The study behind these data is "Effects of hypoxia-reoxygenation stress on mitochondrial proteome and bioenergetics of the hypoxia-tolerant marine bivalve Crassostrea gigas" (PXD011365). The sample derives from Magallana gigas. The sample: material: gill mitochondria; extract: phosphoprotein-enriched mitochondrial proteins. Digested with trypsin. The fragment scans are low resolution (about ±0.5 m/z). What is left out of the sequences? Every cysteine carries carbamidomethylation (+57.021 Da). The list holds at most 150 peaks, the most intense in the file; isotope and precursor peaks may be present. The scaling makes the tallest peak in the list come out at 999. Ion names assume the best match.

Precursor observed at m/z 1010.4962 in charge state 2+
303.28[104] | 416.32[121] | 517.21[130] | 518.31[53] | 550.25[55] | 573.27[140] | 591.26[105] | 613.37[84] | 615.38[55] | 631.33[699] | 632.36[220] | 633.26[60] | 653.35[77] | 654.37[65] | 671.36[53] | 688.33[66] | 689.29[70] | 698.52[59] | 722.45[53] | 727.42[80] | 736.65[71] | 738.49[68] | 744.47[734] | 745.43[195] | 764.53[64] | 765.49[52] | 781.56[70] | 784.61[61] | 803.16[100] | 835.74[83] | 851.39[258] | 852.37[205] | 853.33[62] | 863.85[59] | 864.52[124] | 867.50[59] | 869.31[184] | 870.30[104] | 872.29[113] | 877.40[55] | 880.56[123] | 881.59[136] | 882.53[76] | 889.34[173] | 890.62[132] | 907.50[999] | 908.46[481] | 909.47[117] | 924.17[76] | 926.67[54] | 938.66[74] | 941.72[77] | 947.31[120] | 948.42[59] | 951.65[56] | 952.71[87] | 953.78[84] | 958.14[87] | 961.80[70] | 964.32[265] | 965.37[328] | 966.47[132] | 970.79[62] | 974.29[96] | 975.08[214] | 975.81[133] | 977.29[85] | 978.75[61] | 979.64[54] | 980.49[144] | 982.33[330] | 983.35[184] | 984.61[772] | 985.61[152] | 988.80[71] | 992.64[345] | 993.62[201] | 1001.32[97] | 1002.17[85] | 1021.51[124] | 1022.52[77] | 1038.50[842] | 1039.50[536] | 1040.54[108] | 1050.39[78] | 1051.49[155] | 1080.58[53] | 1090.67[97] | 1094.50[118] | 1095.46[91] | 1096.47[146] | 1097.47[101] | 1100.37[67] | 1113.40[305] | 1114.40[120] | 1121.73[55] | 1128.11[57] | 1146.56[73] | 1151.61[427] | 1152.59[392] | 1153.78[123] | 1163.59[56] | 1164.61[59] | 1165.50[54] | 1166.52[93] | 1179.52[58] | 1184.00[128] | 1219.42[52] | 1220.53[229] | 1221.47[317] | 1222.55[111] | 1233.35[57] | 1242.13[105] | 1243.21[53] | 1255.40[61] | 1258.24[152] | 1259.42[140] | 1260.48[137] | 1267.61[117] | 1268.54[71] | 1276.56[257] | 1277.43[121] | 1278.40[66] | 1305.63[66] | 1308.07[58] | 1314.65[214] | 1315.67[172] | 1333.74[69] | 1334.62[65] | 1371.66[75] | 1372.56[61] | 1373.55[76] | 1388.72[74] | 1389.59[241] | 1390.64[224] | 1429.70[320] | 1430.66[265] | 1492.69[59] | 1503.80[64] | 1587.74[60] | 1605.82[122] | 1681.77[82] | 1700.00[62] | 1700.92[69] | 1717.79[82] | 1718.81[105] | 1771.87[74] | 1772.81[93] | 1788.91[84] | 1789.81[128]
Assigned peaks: y(8) (907.50), y(9) (1038.50), y(7) (744.47), y(6) (631.33), y(9) 13C (1039.50), y(8) 13C (908.46), y(10) (1151.61), y(10) 13C (1152.59), b(8) (982.33), b(8)-17 (965.37), y(12) (1429.70), b(9) (1113.40), b(8)-18 (964.32), y(12) 13C (1430.66), b(7)-18 (851.39), b(10) (1276.56), b(11) (1389.59), b(11) 13C (1390.64), y(6) 13C (632.36), y(11) (1314.65), y(7) 13C (745.43), b(8) 13C (983.35), b(7) (869.31), y(11) 13C (1315.67), b(9)-17 (1096.47), b(5)-18 (573.27), b(8)-17 13C (966.47), y(5) (517.21), y(9)-17 (1021.51), b(10) 13C (1277.43), y(4) (416.32), b(9) 13C (1114.40), b(5) (591.26), b(14) 13C (1718.81), y(3) (303.28), b(7) 13C (870.30), b(9)-17 13C (1097.47), p-18^2+ (1001.32), b(15)-17 13C (1772.81), b(15) (1788.91), y(6)-18 (613.37), b(14) (1717.79), y(7)-17 (727.42), y(9)-17 13C (1022.52), b(11)-18 (1371.66), b(15)-17 (1771.87), b(6)-17 (689.29), b(6)-18 (688.33), b(12) (1503.80), b(13)-17 (1587.74), y(5) 13C (518.31)
Suggested sequence: EISNFDYLMYLNTIAGR (99%)
Formula: C91H138N22O28S
Precursor mass error: +0.3 ppm
Explained intensity: 54%
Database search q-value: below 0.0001
Precursor neutral mass: 2018.978 Da
Stretches of unproven order: E1-F5, G16-R17